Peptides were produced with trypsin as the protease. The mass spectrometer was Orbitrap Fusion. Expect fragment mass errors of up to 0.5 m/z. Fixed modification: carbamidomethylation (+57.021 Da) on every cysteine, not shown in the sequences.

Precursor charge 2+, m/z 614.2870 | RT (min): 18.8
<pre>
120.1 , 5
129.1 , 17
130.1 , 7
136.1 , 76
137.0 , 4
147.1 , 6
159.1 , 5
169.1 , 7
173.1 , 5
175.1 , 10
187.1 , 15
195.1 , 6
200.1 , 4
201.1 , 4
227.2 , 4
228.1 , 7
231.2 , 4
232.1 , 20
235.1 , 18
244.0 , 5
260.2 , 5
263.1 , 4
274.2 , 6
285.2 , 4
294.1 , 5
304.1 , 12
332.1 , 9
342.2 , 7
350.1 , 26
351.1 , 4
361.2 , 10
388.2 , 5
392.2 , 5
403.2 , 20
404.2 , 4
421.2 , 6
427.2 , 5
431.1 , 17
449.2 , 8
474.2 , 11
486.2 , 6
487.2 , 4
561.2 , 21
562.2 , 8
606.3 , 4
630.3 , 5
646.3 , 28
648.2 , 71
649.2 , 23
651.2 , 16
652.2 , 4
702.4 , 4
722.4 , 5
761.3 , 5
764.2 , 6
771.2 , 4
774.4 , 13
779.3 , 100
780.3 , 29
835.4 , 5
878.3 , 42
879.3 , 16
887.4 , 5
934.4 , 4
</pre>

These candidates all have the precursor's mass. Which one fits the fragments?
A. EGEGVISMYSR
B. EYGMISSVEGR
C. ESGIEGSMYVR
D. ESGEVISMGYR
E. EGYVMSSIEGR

E fits best. Match counts for b and y ions: 2 for A, 6 for B, 3 for C, 4 for D and 11 for E.

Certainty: very strong, 99%
Peak identities: {"imm. Y": 136.1, "a2": 159.1, "b2-18": 169.1, "y1": 175.1, "b2": 187.1, "y2": 232.1, "b3-18": 332.1, "b3": 350.1, "b3 M+1": 351.1, "y3": 361.2, "a4": 421.2, "b4-18": 431.1, "b4": 449.2, "y4": 474.2, "y5": 561.2, "y6-18": 630.3, "y6": 648.2, "y7-18": 761.3, "y7": 779.3, "y7 M+1": 780.3, "y8": 878.3, "y8 M+1": 879.3}